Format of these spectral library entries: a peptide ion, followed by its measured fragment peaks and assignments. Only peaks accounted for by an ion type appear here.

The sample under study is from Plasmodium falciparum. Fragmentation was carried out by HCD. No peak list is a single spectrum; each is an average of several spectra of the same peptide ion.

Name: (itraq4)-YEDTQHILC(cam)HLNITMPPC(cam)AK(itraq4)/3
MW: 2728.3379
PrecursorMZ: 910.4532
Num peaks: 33
110.071 16 H immonium
136.076 5 Y immonium
145.108 8 intact tag
251.150 4 int. HI
291.215 23 y1
298.097 4 int. C(cam)H
355.144 4 int. PPC(cam)
358.698 4 y5^2
362.252 11 y2
411.181 4 int. LC(cam)H
459.707 13 b6^2
516.250 8 b7^2
522.283 11 y3
552.242 22 b3
572.792 6 b8^2
619.336 33 y4
635.280 4 b4-18
652.807 6 b9^2
653.300 5 b9^2 13C
716.389 100 y5
721.337 8 b10^2
763.337 5 b5-18
777.879 4 b11^2
781.349 17 b5
834.900 15 b12^2
847.430 9 y6
890.414 5 a6
891.434 5 b13^2
918.407 13 b6
932.960 6 b14-18^2
948.477 7 y7
1031.493 6 b7
1144.576 3 b8
Probability correct: 99%

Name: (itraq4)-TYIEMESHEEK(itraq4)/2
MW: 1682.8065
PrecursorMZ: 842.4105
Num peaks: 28
110.071 12 H immonium
145.109 41 intact tag
218.163 23 a1
246.157 39 b1
291.214 37 y1
381.224 11 a2
402.246 10 y2-18
409.219 65 b2
420.256 49 y2
494.309 26 a3
522.303 61 b3
531.288 18 y3-18
549.299 49 y3
651.346 100 b4
686.358 65 y4
773.390 90 y5
782.385 33 b5
833.404 31 precursor-18^2
884.422 11 y6-18
902.431 55 y6
911.430 36 b6
980.452 10 b7-18
998.462 25 b7
1033.474 79 y7
1144.506 26 y8-18
1162.516 96 y8
1275.600 39 y9
1438.662 42 y10
Probability correct: 99%